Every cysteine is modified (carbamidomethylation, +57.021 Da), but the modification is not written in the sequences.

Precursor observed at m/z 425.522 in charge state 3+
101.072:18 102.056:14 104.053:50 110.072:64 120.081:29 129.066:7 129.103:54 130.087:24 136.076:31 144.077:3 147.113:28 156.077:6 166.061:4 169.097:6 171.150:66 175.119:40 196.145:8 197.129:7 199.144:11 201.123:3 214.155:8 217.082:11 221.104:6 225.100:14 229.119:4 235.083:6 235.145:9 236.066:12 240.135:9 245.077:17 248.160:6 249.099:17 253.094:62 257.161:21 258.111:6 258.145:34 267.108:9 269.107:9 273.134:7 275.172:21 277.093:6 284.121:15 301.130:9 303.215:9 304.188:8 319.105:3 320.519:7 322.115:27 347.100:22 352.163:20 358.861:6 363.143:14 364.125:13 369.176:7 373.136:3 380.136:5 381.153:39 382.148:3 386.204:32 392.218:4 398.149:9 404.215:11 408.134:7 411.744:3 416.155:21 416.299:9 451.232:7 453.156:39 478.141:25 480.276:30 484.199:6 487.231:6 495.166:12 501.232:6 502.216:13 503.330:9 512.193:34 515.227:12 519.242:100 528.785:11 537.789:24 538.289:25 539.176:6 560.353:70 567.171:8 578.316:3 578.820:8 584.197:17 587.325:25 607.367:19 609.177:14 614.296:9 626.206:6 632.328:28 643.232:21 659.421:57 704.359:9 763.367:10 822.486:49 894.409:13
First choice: NEHMMIDEQK, firm
Modifications: none
Elemental formula: C51H83N15O19S2
Monoisotopic mass: 1273.5431 Da
Share of listed intensity explained: 39%
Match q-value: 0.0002
Taxon: Plasmodium falciparum
Residues whose order the peaks leave open: N1-H3
Interpreted peaks: 147.113 = y1 | 275.172 = y2 | 404.215 = y3 | 519.242 = y4 | 632.328 = y5 | 763.367 = y6 | 894.409 = y7 | 381.153 = b3 | 512.193 = b4 | 643.232 = b5 | 129.103 = y1-H2O | 130.087 = y1-NH3 | 257.161 = y2-H2O | 258.145 = y2-NH3 | 386.204 = y3-H2O | 501.232 = y4-H2O | 502.216 = y4-NH3 | 363.143 = b3-H2O | 364.125 = b3-NH3 | 495.166 = b4-NH3 | 626.206 = b5-NH3 | 484.199 = a4 | 373.136 = internal-DEQ | 398.149 = internal-EHM | 101.072 = Imm-Q | 102.056 = Imm-E | 104.053 = Imm-M | 110.072 = Imm-H

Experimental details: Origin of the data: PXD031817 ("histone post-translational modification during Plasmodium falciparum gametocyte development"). The analysed material came from Plasmodium falciparum 3D7. Conditions of this sample: strain: 3D7; material: gametocytes; extract: acid-extracted histones, in-gel digest. Proteins were cut into peptides with trypsin. The experiment used Q Exactive Plus as its mass spectrometer.